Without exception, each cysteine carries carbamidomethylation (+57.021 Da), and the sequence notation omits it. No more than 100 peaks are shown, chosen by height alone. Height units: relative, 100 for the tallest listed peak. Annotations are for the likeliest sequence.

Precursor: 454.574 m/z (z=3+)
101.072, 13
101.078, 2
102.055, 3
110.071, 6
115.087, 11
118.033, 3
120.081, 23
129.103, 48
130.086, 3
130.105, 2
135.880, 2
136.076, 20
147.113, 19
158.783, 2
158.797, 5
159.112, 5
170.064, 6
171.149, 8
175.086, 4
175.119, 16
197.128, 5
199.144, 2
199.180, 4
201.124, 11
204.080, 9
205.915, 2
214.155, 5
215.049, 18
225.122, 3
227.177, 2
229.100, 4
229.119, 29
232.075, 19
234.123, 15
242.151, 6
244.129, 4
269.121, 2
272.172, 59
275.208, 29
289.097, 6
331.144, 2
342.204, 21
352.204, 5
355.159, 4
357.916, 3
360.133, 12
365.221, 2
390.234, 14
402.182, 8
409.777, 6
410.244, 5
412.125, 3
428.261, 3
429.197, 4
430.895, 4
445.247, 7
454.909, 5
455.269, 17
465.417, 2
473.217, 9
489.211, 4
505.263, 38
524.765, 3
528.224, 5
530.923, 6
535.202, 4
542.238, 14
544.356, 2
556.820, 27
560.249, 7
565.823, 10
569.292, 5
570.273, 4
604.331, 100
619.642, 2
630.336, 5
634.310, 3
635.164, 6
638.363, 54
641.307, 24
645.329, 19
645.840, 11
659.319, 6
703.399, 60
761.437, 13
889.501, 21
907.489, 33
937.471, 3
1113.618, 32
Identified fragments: y1 = 147.113; y2 = 275.208; y3 = 390.234; y4 = 505.263; y5 = 604.331; y6 = 703.399; y6²⁺ = 352.204; y8 = 889.501; y10²⁺ = 565.823; y11²⁺ = 645.840; y11³⁺ = 430.895; b2 = 232.075; b3 = 360.133; b4 = 473.217; b5 = 560.249; b6 = 659.319; y1-H2O = 129.103; y1-NH3 = 130.086; y4-H2O²⁺ = 244.129; y10-NH3 = 1113.618; y10-H2O²⁺ = 556.820; b5-H2O = 542.238; b6-H2O = 641.307; a2 = 204.080; int(VV-CO) = 171.149; int(VV) = 199.144; int(LS) = 201.124; int(QL-CO) = 214.155; int(QL) = 242.151; int(CQ) = 289.097; int(CQL) = 402.182; int(VVDD) = 429.197; int(CQLS) = 489.211; Imm-Q = 101.072; y1-H2O M+1 = 130.105
Putative peptide: ACQLSVVVDDKK
Confidence: very strong, 99%
Modifications: only the fixed ones; Elemental formula: C57H100N16O20S; Intensity explained: 54%; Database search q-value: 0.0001; Stretches of unproven order: none

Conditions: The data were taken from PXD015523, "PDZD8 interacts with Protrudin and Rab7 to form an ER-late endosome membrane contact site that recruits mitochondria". The analysed material came from Homo sapiens. The study identifies interaction partners of the ER protein PDZD8 and of Protrudin (ZFYVE27) to characterise an ER–late endosome membrane contact site. Endogenous proteins were immunoprecipitated from crosslinked HCT116 cells with anti-PDZD8 or anti-Protrudin antibodies, or without antibody as control, in three biological replicates each, and analysed by label-free mass spectrometry. Experimental condition: strain: HCT116; material: cells; treatment: DSP crosslinking; extract: immunoprecipitation, on-bead tryptic digest. Proteins were proteolysed with trypsin. MS used: Q Exactive Plus. Fragments with a clear isotope pattern were recalculated as singly charged ions.